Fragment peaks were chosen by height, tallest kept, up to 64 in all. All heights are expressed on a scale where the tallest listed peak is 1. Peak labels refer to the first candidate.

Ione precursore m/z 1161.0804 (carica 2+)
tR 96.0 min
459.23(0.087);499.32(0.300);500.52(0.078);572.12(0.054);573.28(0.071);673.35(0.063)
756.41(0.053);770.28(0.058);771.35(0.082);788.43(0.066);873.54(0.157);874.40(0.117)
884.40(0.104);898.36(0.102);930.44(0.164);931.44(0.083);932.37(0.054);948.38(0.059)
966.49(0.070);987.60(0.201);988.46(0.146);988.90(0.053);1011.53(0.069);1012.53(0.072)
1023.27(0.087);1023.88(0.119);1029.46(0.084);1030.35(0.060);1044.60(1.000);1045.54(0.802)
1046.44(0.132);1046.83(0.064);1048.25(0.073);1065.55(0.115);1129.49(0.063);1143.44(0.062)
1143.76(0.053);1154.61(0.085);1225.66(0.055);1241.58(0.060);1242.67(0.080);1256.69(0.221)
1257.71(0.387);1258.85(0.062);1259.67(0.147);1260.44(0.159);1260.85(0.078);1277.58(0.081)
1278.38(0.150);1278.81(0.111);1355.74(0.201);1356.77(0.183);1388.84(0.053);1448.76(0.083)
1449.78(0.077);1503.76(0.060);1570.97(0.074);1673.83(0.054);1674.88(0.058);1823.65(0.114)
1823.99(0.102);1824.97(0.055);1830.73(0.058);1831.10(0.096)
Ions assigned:
- y5, 499.32
- y9, 873.54
- y10, 930.44
- y11, 987.60
- y12, 1044.60
- y14, 1256.69
- y15, 1355.74
- y21^2, 1023.88
- b9, 966.49
- b10, 1065.55
- b12, 1277.58
- b15, 1448.76
- b9-18, 948.38
- b12-18, 1259.67
- y10 M+1, 931.44
- y11 M+1, 988.46
- y12 M+1, 1045.54
- y15 M+1, 1356.77
- b15 M+1, 1449.78
Top candidate: STSSEPYDVVVIGGGPGGYPAAIK
Confidence: 0.90
Other contenders: none
Molecular formula: C104H161N25O35
Calculated monoisotopic mass: 2320.1587 Da
Error: -5.4 ppm
Bonds covered: 8 of 23
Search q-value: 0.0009
Source protein: Dihydrolipoyl dehydrogenase (AB1Y20_007235, A0AB34ITY1)
Location: 36-59
Protein's organism: Prymnesium parvum
Precursor neutral mass: 2320.146 Da
Stretches of unproven order: S1-S3, S4-V9, V11-I12, P16-Y19, P20-K24

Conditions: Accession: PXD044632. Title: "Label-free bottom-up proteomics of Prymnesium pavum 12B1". The sample is from Prymnesium parvum. Conditions of this sample: strain: 12B1; material: lyophilized cell pellet; extract: tryptic peptides (urea/SDS lysate). The proteins were cleaved with trypsin. Instrument: Orbitrap Fusion; fragmentation: CID. Fragment masses are of low resolution, good to about 0.5 m/z.